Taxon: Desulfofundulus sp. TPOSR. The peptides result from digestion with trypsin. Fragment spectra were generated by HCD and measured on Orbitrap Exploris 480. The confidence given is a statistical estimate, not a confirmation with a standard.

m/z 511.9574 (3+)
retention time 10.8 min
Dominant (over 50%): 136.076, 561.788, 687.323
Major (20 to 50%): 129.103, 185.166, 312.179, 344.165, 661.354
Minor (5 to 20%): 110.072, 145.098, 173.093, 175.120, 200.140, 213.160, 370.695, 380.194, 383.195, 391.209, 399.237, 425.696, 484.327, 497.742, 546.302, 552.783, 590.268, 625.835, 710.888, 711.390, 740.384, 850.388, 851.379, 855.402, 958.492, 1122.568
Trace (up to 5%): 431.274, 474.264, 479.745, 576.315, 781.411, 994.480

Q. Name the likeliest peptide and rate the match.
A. LVAKPGLDGHDRGAK (0.99)

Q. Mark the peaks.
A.
110.072,imm. H
129.103,y1-H2O
185.166,a2
200.140,y2-H2O
213.160,b2
370.695,y7++
383.195,internal-PGLD
431.274,y4
474.264,y14+++
546.302,y5
552.783,y11-H2O++
561.788,y11++
625.835,y12++
661.354,y13++
710.888,y14++
711.390,y14++ isotope
740.384,y7
855.402,y8
1122.568,y11